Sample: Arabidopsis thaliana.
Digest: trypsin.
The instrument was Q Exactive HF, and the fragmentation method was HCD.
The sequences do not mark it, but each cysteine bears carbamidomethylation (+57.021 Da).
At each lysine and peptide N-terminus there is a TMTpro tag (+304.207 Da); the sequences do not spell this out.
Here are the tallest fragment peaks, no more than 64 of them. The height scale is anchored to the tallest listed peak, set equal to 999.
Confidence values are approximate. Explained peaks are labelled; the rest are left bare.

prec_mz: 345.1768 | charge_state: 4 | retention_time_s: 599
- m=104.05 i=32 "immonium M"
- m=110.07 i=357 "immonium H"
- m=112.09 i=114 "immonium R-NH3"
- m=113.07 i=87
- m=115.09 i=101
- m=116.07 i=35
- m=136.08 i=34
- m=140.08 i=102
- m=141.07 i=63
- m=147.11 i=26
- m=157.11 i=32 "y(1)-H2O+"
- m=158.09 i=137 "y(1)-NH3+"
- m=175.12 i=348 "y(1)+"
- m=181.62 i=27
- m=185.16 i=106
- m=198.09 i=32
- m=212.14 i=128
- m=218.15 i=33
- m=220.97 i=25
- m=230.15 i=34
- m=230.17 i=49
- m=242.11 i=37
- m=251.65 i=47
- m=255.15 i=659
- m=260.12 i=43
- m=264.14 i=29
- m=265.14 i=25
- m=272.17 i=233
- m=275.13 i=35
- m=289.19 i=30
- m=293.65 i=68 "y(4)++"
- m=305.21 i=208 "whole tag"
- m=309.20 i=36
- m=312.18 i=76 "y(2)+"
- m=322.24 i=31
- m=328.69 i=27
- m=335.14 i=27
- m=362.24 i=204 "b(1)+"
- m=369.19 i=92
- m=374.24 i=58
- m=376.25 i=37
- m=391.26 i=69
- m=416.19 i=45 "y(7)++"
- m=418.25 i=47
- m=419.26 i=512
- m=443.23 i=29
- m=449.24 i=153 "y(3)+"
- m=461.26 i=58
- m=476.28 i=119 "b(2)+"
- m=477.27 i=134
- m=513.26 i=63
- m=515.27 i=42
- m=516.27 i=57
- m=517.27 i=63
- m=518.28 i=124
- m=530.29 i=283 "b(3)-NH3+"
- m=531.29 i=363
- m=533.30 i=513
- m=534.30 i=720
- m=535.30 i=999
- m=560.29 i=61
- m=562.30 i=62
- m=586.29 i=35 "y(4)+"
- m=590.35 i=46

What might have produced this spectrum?
GNAGGMHHHR, very high

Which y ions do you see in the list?
y1, y2, y3, y4 and y7.